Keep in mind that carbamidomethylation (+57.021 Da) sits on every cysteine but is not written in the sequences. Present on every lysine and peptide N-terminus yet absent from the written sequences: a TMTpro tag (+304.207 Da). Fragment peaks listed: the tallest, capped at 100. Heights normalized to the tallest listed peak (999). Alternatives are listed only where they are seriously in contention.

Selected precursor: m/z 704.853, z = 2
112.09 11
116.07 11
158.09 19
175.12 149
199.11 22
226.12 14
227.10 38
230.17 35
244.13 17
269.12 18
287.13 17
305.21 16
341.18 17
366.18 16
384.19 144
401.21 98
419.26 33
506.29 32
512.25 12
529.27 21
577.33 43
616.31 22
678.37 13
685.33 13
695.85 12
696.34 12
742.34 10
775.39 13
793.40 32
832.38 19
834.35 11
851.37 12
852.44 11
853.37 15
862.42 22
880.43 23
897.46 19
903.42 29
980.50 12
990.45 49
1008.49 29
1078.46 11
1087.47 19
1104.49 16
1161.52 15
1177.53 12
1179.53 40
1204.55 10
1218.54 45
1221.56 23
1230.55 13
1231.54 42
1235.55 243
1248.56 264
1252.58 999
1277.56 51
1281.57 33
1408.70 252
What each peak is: immonium R-NH3 112.09, y1-NH3 158.09, y1 175.12, y2-NH3 287.13, whole tag 305.21, y3-NH3 384.19, y3 401.21, b1 419.26, b2 506.29, y4-NH3 512.25, y4 529.27, b3 577.33, y5 616.31, y6-H2O 685.33, p-H2O^2+ 695.85, p-NH3^2+ 696.34, b5-H2O 775.39, b5 793.40, y7 832.38, a6 852.44, b6-H2O 862.42, b6 880.43, y8 903.42, a7 980.50, y9 990.45, b7 1008.49, p 1408.70
Top candidate: NSAESSQPER (secure)
Matched intensity: 35%; Bonds covered: 7 of 9; Source protein: Nucleolar protein 8 (Nol8, Q3UHX0); Precursor neutral mass: 1407.691 Da; Residues whose order the peaks leave open: E4-S5, P8-E9

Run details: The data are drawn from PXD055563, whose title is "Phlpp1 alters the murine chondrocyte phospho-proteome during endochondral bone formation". Sample species: Mus musculus. Digestion of the proteins employed trypsin. The data come from Orbitrap Fusion Lumos.